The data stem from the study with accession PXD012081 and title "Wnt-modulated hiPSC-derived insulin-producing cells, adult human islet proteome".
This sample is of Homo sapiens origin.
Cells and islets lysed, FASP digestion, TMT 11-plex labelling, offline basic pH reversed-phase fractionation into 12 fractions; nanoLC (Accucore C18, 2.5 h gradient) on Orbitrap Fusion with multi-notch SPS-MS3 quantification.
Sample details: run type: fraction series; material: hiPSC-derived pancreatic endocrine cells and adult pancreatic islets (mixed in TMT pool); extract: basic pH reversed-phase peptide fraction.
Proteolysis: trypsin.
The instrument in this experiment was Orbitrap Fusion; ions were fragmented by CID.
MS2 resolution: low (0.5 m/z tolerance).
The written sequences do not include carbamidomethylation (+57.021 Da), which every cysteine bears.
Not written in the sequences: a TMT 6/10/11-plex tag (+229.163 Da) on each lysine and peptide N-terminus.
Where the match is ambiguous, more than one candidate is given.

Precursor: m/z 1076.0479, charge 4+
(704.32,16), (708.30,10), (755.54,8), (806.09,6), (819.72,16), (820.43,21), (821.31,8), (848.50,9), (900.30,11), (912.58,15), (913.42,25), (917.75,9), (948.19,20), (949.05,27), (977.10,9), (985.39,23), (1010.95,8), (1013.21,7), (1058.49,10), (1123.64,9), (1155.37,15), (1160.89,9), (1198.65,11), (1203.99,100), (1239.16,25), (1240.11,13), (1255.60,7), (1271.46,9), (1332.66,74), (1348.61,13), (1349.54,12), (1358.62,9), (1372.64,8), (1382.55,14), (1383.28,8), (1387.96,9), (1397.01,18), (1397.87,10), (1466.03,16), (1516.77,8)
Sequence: SSSVNPVLEETHEGEAPGCEEQKPTSEILSTSGK (0.90)
Modifications: only the fixed ones
Molecular formula: C173[13C]12H301N44[15N]3O67S
Error: -0.0 ppm
Share of listed intensity explained: 60%
Bonds covered: 12 of 33
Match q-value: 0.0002
Protein match: Thiamine transporter 2 (SLC19A3, Q9BZV2)
Location: 210-243
Protein's organism: Homo sapiens
Order not shown by the fragments: S1-N5, P6-V7, P17-K23, P24-L29, S30-K34
Interpreted peaks:
y5 708.30
y11 1348.61
y18++ 1203.99
y19++ 1239.16
y21++ 1332.66
y22++ 1397.01
y24+++ 1010.95
b5 704.32
b7 900.30
b8 1013.21
b10 1271.46
b11 1372.64
b12++ 755.54
b13++ 819.72
b14++ 848.50
b29+++ 1198.65
b24-H2O++ 1516.77
b23+++ or a8 985.39
b20-H2O++ or b28+++ 1160.89
y11 M+1 1349.54